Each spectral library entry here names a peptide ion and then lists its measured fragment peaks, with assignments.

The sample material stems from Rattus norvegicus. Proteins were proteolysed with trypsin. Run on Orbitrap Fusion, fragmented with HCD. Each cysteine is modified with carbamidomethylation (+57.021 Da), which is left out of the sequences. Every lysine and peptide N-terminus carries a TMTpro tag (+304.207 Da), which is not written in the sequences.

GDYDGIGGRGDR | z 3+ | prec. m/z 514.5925
120.081 8
136.076 58 immonium Y
143.118 25
156.077 36
157.108 7 y1-18
158.092 21 y1-17
169.133 19
171.113 9
175.084 6
175.119 100 y1
197.129 6
207.643 11
221.640 10
230.170 27
233.180 11
239.113 7
248.194 9
255.109 7
279.097 7
299.098 8
302.129 7
305.214 47 whole tag
309.159 8 y6(2+)
322.227 7
322.241 11
323.225 51
347.167 13 y3
357.824 8
362.236 12 b1
374.236 6
378.104 6
383.215 11
385.206 9 y8-18(2+)
385.709 13
388.287 18
392.246 7
394.212 78 y8(2+)
396.115 11
414.278 13
434.257 16
442.273 38
443.200 12
450.316 7
451.319 95
468.277 24
477.263 36 b2
508.340 6
523.352 14
533.257 27 y10(2+)
541.320 7
557.278 14
581.361 11
598.388 16
600.284 41 y6-17
613.304 33
615.386 6
631.314 13
640.326 10 b3
722.178 7
722.215 7
727.384 9
755.353 12 b4
770.389 17 y8-17
812.374 13 b5
Confidence: almost certain, 99%

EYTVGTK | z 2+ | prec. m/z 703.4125
136.076 4 immonium Y
173.149 7
175.119 4
179.169 7
223.155 4
230.170 54
232.177 12
233.180 19
248.194 8
297.201 5
304.229 5
305.214 47 whole tag
323.224 4
352.716 4
374.235 23
388.288 14
406.262 27 a1
433.271 4
434.257 100 b1
449.266 4
451.319 80 y1
504.345 4
515.228 20
548.370 5
552.367 22 y2
564.404 14
569.325 17 a2
591.378 9 y3-18
597.320 49 b2
609.389 87 y3
654.339 18
654.376 4
656.265 6
668.357 5
670.372 13 a3
680.357 29 b3-18
698.367 69 b3
701.463 9
708.457 29 y4
721.845 4
751.427 4
753.411 8
758.860 4
769.441 13 a4
779.426 20 b4-18
797.436 31 b4
809.504 21 y5
817.445 4
854.457 15 b5
937.489 5 b6-18
955.507 8 b6
972.567 15 y6
973.510 4
1101.601 7
1176.646 4
1220.657 4
1228.658 4
1231.675 4
1232.674 7
1244.681 9
1245.682 20
1248.693 13
1249.697 18
1250.699 26
Confidence: almost certain, 99%

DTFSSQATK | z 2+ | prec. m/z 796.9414
173.150 5
175.119 5
176.160 4
179.170 4
212.416 30
212.423 15
230.170 38
232.177 10
233.180 29
248.194 4
305.214 29 whole tag
322.241 8
323.225 4
348.256 8
388.287 13
420.241 100 b1
432.268 4
451.319 64 y1
477.262 8
493.294 9 a2
521.289 35 b2
552.367 53 y2
561.312 4
623.404 41 y3
624.331 5
640.362 18 a3
650.348 6 b3-18
668.356 32 b3
670.336 5
727.394 11 a4
734.435 7 y4-17
737.378 13 b4-18
751.463 12 y4
755.389 22 b4
800.427 10
806.399 6
814.426 7 a5
824.409 13 b5-18
838.495 20 y5
842.420 15 b5
859.449 13
925.528 19 y6
942.482 7 a6
952.468 15 b6-18
970.479 29 b6
1013.513 4
1023.506 4 b7-18
1041.516 25 b7
1072.593 7 y7
1124.550 5 b8-18
1142.565 9 b8
1173.642 13 y8
1288.668 7
1363.709 7
1414.717 6
1415.717 7
1419.742 5
1420.740 6
1431.742 14
1432.740 30
1435.747 11
1436.751 15
1437.754 24
1438.760 26
Confidence: almost certain, 99%